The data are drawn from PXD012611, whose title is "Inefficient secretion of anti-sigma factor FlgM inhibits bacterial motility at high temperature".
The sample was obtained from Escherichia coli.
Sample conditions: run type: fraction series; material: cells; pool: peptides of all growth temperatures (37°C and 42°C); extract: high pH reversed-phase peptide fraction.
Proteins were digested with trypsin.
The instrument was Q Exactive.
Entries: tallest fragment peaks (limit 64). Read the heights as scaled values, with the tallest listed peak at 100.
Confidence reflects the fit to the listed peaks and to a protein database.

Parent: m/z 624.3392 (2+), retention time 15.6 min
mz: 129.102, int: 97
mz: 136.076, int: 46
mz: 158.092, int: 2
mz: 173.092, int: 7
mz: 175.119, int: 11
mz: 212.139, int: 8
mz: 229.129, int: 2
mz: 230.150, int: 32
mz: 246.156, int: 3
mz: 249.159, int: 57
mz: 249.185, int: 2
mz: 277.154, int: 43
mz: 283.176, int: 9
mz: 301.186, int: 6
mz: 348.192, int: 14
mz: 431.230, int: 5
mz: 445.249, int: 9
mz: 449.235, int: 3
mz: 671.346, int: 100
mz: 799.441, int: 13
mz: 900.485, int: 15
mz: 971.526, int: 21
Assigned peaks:
imm. Y	136.08
y1-NH3	158.09
internal AT	173.09
y1	175.12
internal TK-H2O	212.14
y2-NH3	229.13
internal TK	230.15
y2	246.16
a2	249.16
b2	277.15
internal ATK-H2O	283.18
internal ATK	301.19
b3	348.19
b4-H2O	431.23
y5	445.25
b4	449.24
y7	671.35
y8	799.44
y9	900.49
y10	971.53
Top hit: YLATKPEGAAAR (prob. 99%)
Calculated monoisotopic mass: 1246.6670 Da | Precursor error: -2.5 ppm | Intensity explained: 80% | Bond coverage: 7 of 11 | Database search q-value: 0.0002 | From protein: Type IV methyl-directed restriction enzyme EcoKMrr (mrr, P24202) | Position in protein: 16-27